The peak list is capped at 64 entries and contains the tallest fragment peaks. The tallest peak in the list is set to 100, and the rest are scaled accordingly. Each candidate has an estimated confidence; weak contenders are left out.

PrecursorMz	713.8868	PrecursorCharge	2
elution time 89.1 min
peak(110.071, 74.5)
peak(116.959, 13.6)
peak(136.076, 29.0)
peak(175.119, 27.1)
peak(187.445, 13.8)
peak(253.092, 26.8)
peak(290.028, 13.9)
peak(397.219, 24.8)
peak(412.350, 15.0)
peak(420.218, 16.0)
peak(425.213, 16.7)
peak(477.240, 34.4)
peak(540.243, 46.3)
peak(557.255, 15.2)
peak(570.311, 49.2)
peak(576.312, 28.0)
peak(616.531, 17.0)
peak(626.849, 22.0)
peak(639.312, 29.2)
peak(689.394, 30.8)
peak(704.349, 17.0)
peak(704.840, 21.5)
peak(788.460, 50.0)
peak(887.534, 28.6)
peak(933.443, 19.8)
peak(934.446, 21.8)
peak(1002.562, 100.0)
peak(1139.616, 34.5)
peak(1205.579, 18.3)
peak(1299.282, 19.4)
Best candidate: SSIHDVVLVGGSTR, 0.99
Modifications: none
Molecular formula: C60H103N19O21
Bond coverage: 10 of 13
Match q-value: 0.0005
Observed mass: 1425.759 Da
Order not shown by the fragments: G11-T13
What each peak is: [(175.12, "y1+"), (420.22, "y4+"), (477.24, "y5+"), (576.31, "y6+"), (689.39, "y7+"), (788.46, "y8+"), (887.53, "y9+"), (1002.56, "y10+"), (1139.62, "y11+"), (570.31, "y11++"), (626.85, "y12++"), (425.21, "b4+"), (540.24, "b5+"), (639.31, "b6+"), (397.22, "a4+"), (253.09, "internal-HD"), (110.07, "Imm-H")]

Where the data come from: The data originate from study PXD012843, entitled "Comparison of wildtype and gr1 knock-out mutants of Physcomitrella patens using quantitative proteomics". Origin (species): Physcomitrium patens. The sample: material: protonema; treatment: high light; time: 1 h; mixed genotypes: wild type background (plastid roGFP2 sensor line) and gr1 knockout. Enzymatic digestion was performed using trypsin. Instrument = Q Exactive; fragmentation = HCD.